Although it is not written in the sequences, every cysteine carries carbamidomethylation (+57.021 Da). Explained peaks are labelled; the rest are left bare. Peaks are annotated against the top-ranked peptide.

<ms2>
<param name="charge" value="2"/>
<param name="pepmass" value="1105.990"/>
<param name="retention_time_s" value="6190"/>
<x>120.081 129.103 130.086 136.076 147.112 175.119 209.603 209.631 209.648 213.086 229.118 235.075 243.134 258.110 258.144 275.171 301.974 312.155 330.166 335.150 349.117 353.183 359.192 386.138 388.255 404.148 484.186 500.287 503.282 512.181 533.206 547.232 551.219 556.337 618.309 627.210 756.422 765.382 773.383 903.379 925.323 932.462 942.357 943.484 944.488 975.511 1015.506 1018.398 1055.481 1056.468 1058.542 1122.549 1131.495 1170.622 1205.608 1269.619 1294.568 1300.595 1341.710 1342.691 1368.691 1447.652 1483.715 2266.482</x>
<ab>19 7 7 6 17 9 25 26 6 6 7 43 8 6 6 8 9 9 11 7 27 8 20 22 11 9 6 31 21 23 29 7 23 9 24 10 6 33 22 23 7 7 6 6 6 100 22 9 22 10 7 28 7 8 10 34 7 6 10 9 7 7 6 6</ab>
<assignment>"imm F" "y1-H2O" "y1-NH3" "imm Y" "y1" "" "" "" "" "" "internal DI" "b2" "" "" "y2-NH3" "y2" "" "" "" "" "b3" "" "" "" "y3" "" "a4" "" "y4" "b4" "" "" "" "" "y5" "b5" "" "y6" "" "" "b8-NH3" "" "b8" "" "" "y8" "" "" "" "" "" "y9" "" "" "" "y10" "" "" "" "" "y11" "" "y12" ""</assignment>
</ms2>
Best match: M(ox)SNYDTDVFM(ox)PIFDDIQK (confidence 99%)
PTMs: oxidation on M1 and oxidation on M10
Molecular formula: C97H143N21O34S2
Theoretical neutral mass: 2209.9548 Da
Backbone bonds with an ion: 15 of 17
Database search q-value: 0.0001
Stretches of unproven order: M1-S2, P11-I12

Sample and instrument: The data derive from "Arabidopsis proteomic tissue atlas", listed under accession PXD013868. Biological source: Arabidopsis thaliana. Conditions of this sample: strain: Columbia-0; genotype: wild type. Enzyme: trypsin. Spectra were acquired by HCD fragmentation; the instrument was Q Exactive HF.